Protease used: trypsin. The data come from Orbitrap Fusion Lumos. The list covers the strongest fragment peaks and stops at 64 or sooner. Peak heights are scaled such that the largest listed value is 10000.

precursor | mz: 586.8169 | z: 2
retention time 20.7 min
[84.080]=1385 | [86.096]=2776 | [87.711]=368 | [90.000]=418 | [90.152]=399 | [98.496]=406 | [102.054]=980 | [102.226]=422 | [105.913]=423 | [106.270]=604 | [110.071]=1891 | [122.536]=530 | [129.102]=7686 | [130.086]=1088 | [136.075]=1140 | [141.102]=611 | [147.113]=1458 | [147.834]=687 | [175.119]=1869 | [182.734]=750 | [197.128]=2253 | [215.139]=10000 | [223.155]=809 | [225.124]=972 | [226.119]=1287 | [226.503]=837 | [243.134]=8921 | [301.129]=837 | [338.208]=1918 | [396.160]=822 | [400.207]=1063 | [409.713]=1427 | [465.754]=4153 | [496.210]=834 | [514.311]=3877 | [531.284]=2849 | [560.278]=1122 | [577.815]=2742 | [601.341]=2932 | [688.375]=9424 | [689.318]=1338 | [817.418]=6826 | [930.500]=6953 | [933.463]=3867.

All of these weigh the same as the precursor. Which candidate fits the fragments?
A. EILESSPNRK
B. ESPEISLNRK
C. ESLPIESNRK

Answer: A

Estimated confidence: high, 99%
Assignments: 215.139 a2, 688.375 y6, 243.134 b2, 129.102 y1-H2O, 930.500 y8, 817.418 y7, 465.754 y8++, 514.311 y4, 601.341 y5, 86.096 immonium L/I, 577.815 prec-H2O++, 338.208 b3-H2O, 147.113 y1, 84.080 immonium K-NH3, 130.086 y1-NH3, 400.207 y7-H2O++, 102.054 a1, 225.124 b2-H2O